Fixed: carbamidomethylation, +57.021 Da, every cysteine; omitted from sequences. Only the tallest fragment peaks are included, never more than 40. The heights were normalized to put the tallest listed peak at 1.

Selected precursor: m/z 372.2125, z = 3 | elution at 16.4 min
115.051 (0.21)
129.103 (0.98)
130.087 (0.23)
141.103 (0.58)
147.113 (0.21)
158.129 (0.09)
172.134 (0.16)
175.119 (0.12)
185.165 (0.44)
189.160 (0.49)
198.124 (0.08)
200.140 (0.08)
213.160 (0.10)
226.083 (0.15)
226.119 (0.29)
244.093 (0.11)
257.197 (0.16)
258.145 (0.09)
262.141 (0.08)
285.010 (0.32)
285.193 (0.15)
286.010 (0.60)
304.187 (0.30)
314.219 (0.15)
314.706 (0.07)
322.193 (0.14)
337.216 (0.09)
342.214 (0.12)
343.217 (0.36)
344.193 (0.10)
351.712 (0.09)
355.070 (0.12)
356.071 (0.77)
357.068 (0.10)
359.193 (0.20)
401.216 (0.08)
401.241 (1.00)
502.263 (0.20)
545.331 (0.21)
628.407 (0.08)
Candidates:
#1 LVTGK(gg)EPTR	90%
Modified residues: a diglycine remnant of ubiquitin on K5 | Elemental formula: C47H83N15O16 | Error: +1.3 ppm | Intensity explained: 9% | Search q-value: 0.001 | Protein: Caspase recruitment domain-containing protein 11 (CARD11, Q9BXL7) | Location: 105-113 | Taxon: Homo sapiens | Observed mass: 1113.616 Da | Residues whose order the peaks leave open: L1-V2, G4-K5, E6-T8
Annotated peaks: y1 +R = 175.119, y4 +EPT = 502.263, y6 2+ +GK(gg) = 401.216, b2 +LV = 213.160, a2 = 185.165

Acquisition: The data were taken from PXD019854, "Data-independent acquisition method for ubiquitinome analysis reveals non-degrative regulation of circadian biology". Source species: Homo sapiens. Sample details: strain: U2OS; material: cells; treatment: MG132 (proteasome inhibitor); dose: 10 µM; time: 4 h; medium: DMEM with 10% fetal bovine serum; extract: diGly (K-ε-GG) antibody enrichment; fraction: pool P1. Enzyme: trypsin. Instrument and fragmentation method: Q Exactive, HCD.